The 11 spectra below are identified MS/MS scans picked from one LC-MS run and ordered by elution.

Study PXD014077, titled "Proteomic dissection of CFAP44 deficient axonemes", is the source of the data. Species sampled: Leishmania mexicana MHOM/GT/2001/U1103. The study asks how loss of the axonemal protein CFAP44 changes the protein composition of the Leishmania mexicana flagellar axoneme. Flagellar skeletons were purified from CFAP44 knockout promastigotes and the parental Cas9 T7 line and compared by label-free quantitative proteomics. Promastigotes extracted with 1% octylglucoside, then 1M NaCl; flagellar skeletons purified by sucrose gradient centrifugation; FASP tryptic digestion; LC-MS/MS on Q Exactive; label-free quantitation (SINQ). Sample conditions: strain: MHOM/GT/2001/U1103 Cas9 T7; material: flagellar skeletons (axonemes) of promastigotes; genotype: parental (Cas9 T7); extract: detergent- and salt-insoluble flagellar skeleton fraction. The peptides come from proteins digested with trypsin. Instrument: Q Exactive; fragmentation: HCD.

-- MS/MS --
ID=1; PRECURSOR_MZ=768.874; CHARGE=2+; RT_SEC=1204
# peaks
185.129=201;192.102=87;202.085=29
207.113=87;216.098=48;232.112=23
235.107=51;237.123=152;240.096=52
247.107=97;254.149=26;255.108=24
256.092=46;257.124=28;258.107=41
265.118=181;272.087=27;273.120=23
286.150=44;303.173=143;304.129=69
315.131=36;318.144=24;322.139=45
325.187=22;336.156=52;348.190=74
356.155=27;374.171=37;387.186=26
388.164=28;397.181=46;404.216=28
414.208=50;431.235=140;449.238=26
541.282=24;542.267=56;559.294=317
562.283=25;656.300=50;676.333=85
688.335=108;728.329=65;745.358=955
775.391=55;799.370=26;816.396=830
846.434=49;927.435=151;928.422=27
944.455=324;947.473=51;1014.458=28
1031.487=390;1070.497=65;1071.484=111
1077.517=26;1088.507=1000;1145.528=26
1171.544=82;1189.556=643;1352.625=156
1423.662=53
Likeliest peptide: LAYTGSQAGEQQQR
Confidence in the match: 99%
PTMs: none
Elemental formula: C63H101N21O24
Bonds covered: 11 of 13
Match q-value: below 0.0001
Organism: Leishmania mexicana
Interpreted peaks:
  431.235 y3+
  559.294 y4+
  688.335 y5+
  745.358 y6+
  816.396 y7+
  944.455 y8+
  1031.487 y9+
  1088.507 y10+
  1189.556 y11+
  1352.625 y12+
  1423.662 y13+
  185.129 b2+
  348.190 b3+
  449.238 b4+
  286.150 y2-NH3+
  414.208 y3-NH3+
  541.282 y4-H2O+
  542.267 y4-NH3+
  728.329 y6-NH3+
  799.370 y7-NH3+
  927.435 y8-NH3+
  1014.458 y9-NH3+
  1070.497 y10-H2O+
  1071.484 y10-NH3+
  1171.544 y11-H2O+
  207.113 AY-CO internal
  216.098 SQ internal
  235.107 AY internal
  237.123 YT-CO internal
  240.096 EQ-H2O internal
  247.107 YT-H2O internal
  255.108 GSQ-H2O internal
  257.124 QQ internal
  258.107 EQ internal
  265.118 YT internal
  273.120 GSQ internal
  304.129 YTG-H2O internal
  315.131 GEQ internal
  318.144 AYT-H2O internal
  322.139 YTG internal
  336.156 AYT internal

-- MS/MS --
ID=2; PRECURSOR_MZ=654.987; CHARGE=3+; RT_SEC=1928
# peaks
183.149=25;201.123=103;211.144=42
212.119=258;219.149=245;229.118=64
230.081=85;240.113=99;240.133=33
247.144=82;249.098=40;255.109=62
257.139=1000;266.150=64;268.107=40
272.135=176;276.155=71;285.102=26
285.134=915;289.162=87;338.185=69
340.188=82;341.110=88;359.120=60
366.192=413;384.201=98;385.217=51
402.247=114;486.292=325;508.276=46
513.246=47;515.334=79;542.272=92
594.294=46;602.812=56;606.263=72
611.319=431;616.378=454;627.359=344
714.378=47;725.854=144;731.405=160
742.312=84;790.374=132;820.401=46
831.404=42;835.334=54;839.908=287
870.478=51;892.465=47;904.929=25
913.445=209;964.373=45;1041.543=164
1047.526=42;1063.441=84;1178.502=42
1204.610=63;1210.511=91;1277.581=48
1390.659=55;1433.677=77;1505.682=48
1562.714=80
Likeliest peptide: HFVEGGDYGNRDTLINR
Confidence in the match: 99%
PTMs: none
Elemental formula: C84H127N27O28
Bonds covered: 10 of 16
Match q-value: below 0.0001
Interpreted peaks:
  289.162 y2+
  402.247 y3+
  515.334 y4+
  616.378 y5+
  731.405 y6+
  611.319 y10++
  725.854 y13++
  790.374 y14++
  839.908 y15++
  913.445 y16++
  285.134 b2+
  384.201 b3+
  513.246 b4+
  742.312 b7+
  272.135 y2-NH3+
  385.217 y3-NH3+
  714.378 y6-NH3+
  870.478 y7-NH3+
  1041.543 y9-NH3+
  1204.610 y10-NH3+
  602.812 y10-NH3++
  1433.677 y13-NH3+
  1562.714 y14-NH3+
  831.404 y15-NH3++
  904.929 y16-NH3++
  366.192 b3-H2O+
  257.139 a2+
  201.123 VE-CO internal
  219.149 FV-CO internal
  229.118 VE internal
  247.144 FV internal
  359.120 EGGD internal

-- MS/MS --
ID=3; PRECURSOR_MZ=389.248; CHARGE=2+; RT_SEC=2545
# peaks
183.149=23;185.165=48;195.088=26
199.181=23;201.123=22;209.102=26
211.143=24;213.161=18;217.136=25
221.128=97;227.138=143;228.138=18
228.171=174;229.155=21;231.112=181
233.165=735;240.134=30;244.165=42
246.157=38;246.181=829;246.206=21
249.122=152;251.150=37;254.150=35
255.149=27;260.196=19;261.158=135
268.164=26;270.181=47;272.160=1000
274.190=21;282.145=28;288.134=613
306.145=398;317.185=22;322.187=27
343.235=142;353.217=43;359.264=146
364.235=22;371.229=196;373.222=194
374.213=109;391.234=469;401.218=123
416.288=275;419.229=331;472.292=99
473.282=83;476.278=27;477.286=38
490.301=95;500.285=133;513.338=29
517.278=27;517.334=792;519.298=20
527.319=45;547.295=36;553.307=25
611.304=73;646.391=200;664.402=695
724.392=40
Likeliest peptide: IFTGLVK
Confidence in the match: 99%
PTMs: none
Elemental formula: C38H64N8O9
Bonds covered: 5 of 6
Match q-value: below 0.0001
Organism: Leishmania mexicana
Interpreted peaks:
  246.181 y2+
  359.264 y3+
  416.288 y4+
  517.334 y5+
  664.402 y6+
  261.158 b2+
  419.229 b4+
  228.171 y2-H2O+
  229.155 y2-NH3+
  646.391 y6-H2O+
  401.218 b4-H2O+
  233.165 a2+
  391.234 a4+
  185.165 LV-CO internal
  213.161 LV internal
  221.128 FT-CO internal
  231.112 FT-H2O internal
  249.122 FT internal
  254.150 TGL-H2O internal
  270.181 GLV internal
  272.160 TGL internal
  288.134 FTG-H2O internal
  306.145 FTG internal
  371.229 TGLV internal

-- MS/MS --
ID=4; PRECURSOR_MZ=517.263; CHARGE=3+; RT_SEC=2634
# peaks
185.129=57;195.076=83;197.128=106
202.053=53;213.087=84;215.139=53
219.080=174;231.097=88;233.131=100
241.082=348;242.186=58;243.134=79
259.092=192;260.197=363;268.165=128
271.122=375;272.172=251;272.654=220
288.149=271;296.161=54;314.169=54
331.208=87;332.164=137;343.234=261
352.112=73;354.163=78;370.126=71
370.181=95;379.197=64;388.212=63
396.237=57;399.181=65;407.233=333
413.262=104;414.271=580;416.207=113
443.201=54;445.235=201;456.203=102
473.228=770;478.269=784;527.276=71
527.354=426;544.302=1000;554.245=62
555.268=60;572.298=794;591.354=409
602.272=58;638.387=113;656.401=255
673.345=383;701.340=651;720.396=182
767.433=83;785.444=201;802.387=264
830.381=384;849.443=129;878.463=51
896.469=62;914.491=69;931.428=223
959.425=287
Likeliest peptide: MRQGVEEELAM(+15.99)LK
Confidence in the match: 99%
PTMs: oxidation on M11
Elemental formula: C64H112N18O22S2
Bonds covered: 10 of 12
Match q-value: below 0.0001
Interpreted peaks:
  260.197 y2+
  407.233 y3+
  478.269 y4+
  591.354 y5+
  720.396 y6+
  849.443 y7+
  288.149 b2+
  416.207 b3+
  473.228 b4+
  572.298 b5+
  701.340 b6+
  830.381 b7+
  959.425 b8+
  242.186 y2-H2O+
  343.234 y3-CH4SO+
  414.271 y4-CH4SO+
  527.354 y5-CH4SO+
  656.401 y6-CH4SO+
  785.444 y7-CH4SO+
  271.122 b2-NH3+
  399.181 b3-NH3+
  456.203 b4-NH3+
  555.268 b5-NH3+
  388.212 a3+
  445.235 a4+
  544.302 a5+
  673.345 a6+
  802.387 a7+
  931.428 a8+
  185.129 LA internal
  215.139 EL-CO internal
  219.080 AM(+15.99) internal
  231.097 EE-CO internal
  241.082 EE-H2O internal
  243.134 EL internal
  259.092 EE internal
  296.161 ELA-H2O internal
  314.169 ELA internal
  332.164 LAM(+15.99) internal

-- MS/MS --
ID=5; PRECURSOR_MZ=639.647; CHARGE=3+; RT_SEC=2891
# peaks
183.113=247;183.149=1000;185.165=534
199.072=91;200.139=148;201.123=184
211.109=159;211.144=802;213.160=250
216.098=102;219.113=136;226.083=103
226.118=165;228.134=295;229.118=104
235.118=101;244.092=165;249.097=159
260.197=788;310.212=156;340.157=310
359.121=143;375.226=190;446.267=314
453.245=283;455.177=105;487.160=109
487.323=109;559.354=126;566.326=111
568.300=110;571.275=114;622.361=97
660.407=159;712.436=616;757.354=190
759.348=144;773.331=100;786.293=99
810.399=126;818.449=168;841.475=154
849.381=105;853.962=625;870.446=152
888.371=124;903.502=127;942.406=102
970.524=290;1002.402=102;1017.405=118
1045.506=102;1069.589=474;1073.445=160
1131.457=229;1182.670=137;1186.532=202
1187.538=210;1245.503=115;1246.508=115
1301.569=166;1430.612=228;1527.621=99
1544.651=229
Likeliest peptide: INEDLMRPC(+57.02)DNIADLK
Confidence in the match: 90%
PTMs: carbamidomethylation on C9
Elemental formula: C79H133N23O28S2
Bonds covered: 6 of 15
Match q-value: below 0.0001
Organism: Leishmania mexicana
Interpreted peaks:
  260.197 y2+
  375.226 y3+
  446.267 y4+
  559.354 y5+
  1045.506 y9+
  228.134 b2+
  211.109 b2-NH3+
  340.157 b3-NH3+
  455.177 b4-NH3+
  200.139 a2+

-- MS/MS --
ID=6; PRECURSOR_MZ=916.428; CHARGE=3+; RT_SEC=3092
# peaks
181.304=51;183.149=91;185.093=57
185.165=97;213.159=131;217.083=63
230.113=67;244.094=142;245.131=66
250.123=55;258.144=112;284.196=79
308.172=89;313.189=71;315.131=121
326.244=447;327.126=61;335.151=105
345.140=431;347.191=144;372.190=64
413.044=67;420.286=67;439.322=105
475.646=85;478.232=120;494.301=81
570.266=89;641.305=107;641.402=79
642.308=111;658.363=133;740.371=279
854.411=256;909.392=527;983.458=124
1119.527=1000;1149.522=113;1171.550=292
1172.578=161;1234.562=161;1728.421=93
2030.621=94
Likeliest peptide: VAHFDAVNETTVTQDPISEQMVC(+57.02)R
Confidence in the match: 90%
PTMs: carbamidomethylation on C23
Elemental formula: C115H183N33O41S2
Bonds covered: 10 of 23
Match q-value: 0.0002
Organism: Leishmania mexicana
Interpreted peaks:
  335.151 y2+
  909.392 y7+
  1119.527 y9+
  1234.562 y10+
  308.172 b3+
  570.266 b5+
  641.305 b6+
  740.371 b7+
  854.411 b8+
  983.458 b9+
  217.083 SE internal
  230.113 TQ internal
  244.094 NE internal
  345.140 NET internal

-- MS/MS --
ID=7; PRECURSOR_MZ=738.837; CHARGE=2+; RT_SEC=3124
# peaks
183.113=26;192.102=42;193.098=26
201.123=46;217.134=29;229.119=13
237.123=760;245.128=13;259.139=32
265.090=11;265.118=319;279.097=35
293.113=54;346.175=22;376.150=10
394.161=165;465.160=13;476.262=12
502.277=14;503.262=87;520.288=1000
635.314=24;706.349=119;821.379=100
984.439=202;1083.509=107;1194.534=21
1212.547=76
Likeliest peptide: TYEVYDADPFTR
Confidence in the match: 99%
PTMs: none
Elemental formula: C67H93N15O23
Bonds covered: 7 of 11
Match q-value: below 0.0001
Organism: Leishmania mexicana
Interpreted peaks:
  520.288 y4+
  635.314 y5+
  706.349 y6+
  821.379 y7+
  984.439 y8+
  1083.509 y9+
  1212.547 y10+
  265.118 b2+
  394.161 b3+
  259.139 y2-NH3+
  502.277 y4-H2O+
  503.262 y4-NH3+
  1194.534 y10-H2O+
  376.150 b3-H2O+
  237.123 a2+
  201.123 EV-CO internal
  217.134 PF-CO internal
  229.119 EV internal
  245.128 PF internal
  279.097 YD internal
  293.113 YE internal
  346.175 PFT internal
  465.160 YDAD internal

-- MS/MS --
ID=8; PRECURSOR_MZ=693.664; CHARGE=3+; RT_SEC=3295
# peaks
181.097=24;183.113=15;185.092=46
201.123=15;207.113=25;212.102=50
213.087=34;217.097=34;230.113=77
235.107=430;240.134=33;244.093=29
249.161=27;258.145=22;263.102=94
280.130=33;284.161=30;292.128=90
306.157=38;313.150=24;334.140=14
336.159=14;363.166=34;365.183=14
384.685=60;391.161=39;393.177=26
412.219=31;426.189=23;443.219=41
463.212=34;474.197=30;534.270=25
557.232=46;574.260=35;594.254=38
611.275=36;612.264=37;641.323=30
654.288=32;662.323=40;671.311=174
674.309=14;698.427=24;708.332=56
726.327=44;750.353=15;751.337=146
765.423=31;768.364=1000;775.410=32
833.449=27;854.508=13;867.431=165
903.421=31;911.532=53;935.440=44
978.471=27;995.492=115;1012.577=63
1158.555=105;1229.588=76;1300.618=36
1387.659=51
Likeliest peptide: DFQTTVSAAYQVPPMHMR
Confidence in the match: 99%
PTMs: none
Elemental formula: C91H139N25O27S2
Bonds covered: 13 of 17
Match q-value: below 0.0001
Organism: Leishmania mexicana
Interpreted peaks:
  306.157 y2+
  443.219 y3+
  574.260 y4+
  671.311 y5+
  336.159 y5++
  768.364 y6+
  384.685 y6++
  867.431 y7+
  995.492 y8+
  1158.555 y9+
  1229.588 y10+
  1300.618 y11+
  1387.659 y12+
  263.102 b2+
  391.161 b3+
  426.189 y3-NH3+
  557.232 y4-NH3+
  654.288 y5-NH3+
  751.337 y6-NH3+
  978.471 y8-NH3+
  474.197 b4-H2O+
  674.309 b6-H2O+
  903.421 b9-H2O+
  235.107 a2+
  363.166 a3+
  183.113 TV-H2O internal
  201.123 TV internal
  212.102 QT-H2O internal
  230.113 QT internal
  240.134 VSA-H2O internal
  258.145 VSA internal
  292.128 YQ internal
  393.177 SAAY internal
  463.212 PPMH internal
  594.254 PPMHM internal

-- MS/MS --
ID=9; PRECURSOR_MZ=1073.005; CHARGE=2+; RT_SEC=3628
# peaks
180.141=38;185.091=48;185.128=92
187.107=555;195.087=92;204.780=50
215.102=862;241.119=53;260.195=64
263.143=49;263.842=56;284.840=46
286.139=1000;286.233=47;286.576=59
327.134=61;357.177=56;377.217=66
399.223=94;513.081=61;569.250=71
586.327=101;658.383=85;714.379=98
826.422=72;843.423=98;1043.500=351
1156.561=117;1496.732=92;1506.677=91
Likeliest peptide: DVAIADGEM(+15.99)AIAEEQYYIK
Confidence in the match: 90%
PTMs: oxidation on M9
Elemental formula: C94H145N21O34S
Bonds covered: 8 of 18
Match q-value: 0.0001
Organism: Leishmania mexicana
Interpreted peaks:
  260.195 y2+
  586.327 y4+
  714.379 y5+
  843.423 y6+
  1043.500 y8+
  215.102 b2+
  286.139 b3+
  399.223 b4+
  1496.732 y13-CH4SO+
  187.107 a2+
  185.128 AI internal
  327.134 YY internal
  357.177 IADG internal

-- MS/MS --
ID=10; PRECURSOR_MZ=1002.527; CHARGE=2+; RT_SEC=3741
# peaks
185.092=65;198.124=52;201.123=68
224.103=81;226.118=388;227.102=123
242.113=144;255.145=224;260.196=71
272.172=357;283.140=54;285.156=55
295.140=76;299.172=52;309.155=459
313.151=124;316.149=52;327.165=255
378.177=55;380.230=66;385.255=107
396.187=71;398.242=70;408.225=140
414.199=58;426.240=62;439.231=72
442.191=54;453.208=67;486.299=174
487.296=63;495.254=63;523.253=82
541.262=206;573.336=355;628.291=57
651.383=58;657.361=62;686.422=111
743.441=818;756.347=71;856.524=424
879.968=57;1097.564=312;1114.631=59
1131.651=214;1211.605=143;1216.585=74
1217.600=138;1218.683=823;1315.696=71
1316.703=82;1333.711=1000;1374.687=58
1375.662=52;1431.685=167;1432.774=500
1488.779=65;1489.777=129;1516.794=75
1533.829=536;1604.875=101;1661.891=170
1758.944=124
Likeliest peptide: SASPGATVDSQFIGLSTLPR
Confidence in the match: 99%
PTMs: none
Elemental formula: C87H142N24O30
Bonds covered: 15 of 19
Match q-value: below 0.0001
Organism: Leishmania mexicana
Interpreted peaks:
  272.172 y2+
  385.255 y3+
  486.299 y4+
  573.336 y5+
  686.422 y6+
  743.441 y7+
  856.524 y8+
  1131.651 y10+
  1218.683 y11+
  1333.711 y12+
  1432.774 y13+
  1533.829 y14+
  1604.875 y15+
  1661.891 y16+
  1758.944 y17+
  879.968 y17++
  255.145 y2-NH3+
  1114.631 y10-NH3+
  1315.696 y12-H2O+
  1516.794 y14-NH3+
  453.208 b6-H2O+
  185.092 SP internal
  201.123 TV internal
  224.103 SPG-H2O internal
  226.118 PGA internal
  242.113 SPG internal
  313.151 ASPG internal
  316.149 TVD internal
  327.165 PGAT internal
  541.262 PGATVD internal
  1316.703 y12-H2O+ 13C

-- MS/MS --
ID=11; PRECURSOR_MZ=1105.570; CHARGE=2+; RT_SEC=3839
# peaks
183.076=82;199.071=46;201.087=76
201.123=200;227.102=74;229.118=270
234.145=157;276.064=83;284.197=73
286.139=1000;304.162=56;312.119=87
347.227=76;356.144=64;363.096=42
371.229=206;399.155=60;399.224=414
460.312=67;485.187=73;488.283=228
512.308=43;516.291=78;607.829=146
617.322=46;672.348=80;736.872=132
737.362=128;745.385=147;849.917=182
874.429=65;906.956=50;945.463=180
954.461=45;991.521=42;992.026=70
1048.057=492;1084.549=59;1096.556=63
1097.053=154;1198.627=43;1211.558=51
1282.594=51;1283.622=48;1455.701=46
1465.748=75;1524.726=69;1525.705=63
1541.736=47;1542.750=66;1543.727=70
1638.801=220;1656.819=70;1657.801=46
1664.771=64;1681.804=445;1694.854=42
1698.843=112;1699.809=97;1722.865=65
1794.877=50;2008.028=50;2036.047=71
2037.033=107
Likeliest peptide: DLGLIPEEELRAEQEAIER
Confidence in the match: 99%
PTMs: none
Elemental formula: C94H156N26O35
Bonds covered: 14 of 18
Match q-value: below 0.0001
Organism: Leishmania mexicana
Interpreted peaks:
  304.162 y2+
  488.283 y4+
  617.322 y5+
  745.385 y6+
  874.429 y7+
  945.463 y8+
  607.829 y10++
  672.348 y11++
  736.872 y12++
  1698.843 y14+
  849.917 y14++
  991.521 y17++
  1048.057 y18++
  229.118 b2+
  286.139 b3+
  399.224 b4+
  512.308 b5+
  1465.748 b13+
  1722.865 b15+
  1084.549 y9-NH3+
  1455.701 y12-NH3+
  1681.804 y14-NH3+
  1794.877 y15-NH3+
  201.123 a2+
  371.229 a4+
  1694.854 a15+
  1096.556 p-H2O++
  1097.053 p-NH3++
  183.076 AE-H2O internal
  201.087 AE internal
  227.102 PE internal
  284.197 LGL internal
  356.144 PEE internal
  485.187 PEEE internal
  992.026 y17++ 13C